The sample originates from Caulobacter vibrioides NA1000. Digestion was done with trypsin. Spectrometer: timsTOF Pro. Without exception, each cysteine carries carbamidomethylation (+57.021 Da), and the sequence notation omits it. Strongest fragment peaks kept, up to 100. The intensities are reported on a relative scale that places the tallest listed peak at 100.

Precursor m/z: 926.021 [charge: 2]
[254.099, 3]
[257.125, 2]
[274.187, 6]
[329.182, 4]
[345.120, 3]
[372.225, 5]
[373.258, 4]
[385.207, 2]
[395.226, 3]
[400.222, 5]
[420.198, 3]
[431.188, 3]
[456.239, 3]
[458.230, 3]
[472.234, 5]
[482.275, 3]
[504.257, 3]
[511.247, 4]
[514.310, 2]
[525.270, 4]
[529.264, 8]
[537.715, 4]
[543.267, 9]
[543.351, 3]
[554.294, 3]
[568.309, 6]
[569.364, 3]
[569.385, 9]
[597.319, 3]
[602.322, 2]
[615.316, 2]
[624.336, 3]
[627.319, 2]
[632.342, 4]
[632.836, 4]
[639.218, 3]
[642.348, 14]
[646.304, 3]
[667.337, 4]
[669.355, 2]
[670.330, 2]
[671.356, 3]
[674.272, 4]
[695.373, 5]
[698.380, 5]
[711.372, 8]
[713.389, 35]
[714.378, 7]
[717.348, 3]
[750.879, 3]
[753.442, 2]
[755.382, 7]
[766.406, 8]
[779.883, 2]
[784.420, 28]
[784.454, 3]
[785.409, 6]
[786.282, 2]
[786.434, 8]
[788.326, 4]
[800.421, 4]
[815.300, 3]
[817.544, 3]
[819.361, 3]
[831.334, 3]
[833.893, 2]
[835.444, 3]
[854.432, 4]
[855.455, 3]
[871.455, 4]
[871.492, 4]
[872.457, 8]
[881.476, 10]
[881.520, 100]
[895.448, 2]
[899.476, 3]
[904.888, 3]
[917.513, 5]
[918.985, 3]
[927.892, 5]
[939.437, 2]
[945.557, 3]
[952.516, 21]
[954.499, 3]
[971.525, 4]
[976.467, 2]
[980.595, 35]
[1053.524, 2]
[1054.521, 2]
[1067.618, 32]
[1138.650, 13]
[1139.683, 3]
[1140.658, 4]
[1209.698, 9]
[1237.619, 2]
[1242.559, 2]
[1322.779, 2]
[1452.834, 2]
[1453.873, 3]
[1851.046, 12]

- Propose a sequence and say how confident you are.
  AVASAELAASVPTNPVVVR [firm]

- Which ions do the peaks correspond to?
  - 274.187: y2
- 373.258: y3
- 569.385: y5
- 784.454: y7
- 881.520: y8
- 980.595: y9
- 1067.618: y10
- 1138.650: y11
- 1209.698: y12
- 1322.779: y13
- 329.182: b4
- 400.222: b5
- 529.264: b6
- 642.348: b7
- 713.389: b8
- 784.420: b9
- 871.455: b10
- 511.247: b6-18
- 624.336: b7-18
- 695.373: b8-18
- 766.406: b9-18
- 952.516: b11-18
- 372.225: a5
- 917.513: p-17^2+
- 1851.046: p
- 385.207: int(AELA)

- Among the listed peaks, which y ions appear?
  y2, y3, y5, y7, y8, y9, y10, y11, y12 and y13.